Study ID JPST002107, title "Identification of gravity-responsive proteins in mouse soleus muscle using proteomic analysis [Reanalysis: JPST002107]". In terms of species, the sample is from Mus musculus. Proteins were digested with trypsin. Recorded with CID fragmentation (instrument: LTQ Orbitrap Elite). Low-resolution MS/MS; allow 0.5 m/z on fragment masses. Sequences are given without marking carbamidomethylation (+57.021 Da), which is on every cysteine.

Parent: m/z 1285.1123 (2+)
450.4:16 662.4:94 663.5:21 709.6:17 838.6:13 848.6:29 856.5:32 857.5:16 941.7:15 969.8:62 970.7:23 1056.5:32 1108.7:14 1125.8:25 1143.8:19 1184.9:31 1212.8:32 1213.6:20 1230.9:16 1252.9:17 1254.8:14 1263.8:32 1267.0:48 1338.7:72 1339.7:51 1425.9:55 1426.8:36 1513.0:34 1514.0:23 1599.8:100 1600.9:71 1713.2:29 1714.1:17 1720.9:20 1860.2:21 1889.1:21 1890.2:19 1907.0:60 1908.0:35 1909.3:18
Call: LSHIEEFISSSPTYESVPDFQR picked at isotope +1
P(correct): 85%
Next best: none of these, 15%
Modifications: none | Protein match: AMP deaminase 1 (Ampd1, Q3V1D3) | Location: 94-115 | Protein's organism: Mus musculus | Neutral mass: 2568.210 Da (M+1 peak)
Matched peaks: y14 at 1599.8 | y5 at 662.4 | y11 at 1338.7 | y14 13C at 1600.9 | b8 at 969.8 | b17 at 1907.0 | y12 at 1425.9 | y11 13C at 1339.7 | y12 13C at 1426.8 | b17 13C at 1908.0 | y13 at 1513.0 | b7 at 856.5 | b11-H2O at 1212.8 | b9 at 1056.5 | y20^2+ at 1184.9 | y15 at 1713.2 | y7 at 848.6 | b10-H2O at 1125.8 | y13 13C at 1514.0 | b8 13C at 970.7 | y16 at 1860.2 | b17-H2O at 1889.1 | y5 13C at 663.5 | b15 at 1720.9 | b11-H2O 13C at 1213.6 | b17-H2O 13C at 1890.2 | b10 at 1143.8 | b6 at 709.6 | y15 13C at 1714.1 | b7 13C at 857.5 | b11 at 1230.9 | y3 at 450.4 | a8 at 941.7 | b7-H2O at 838.6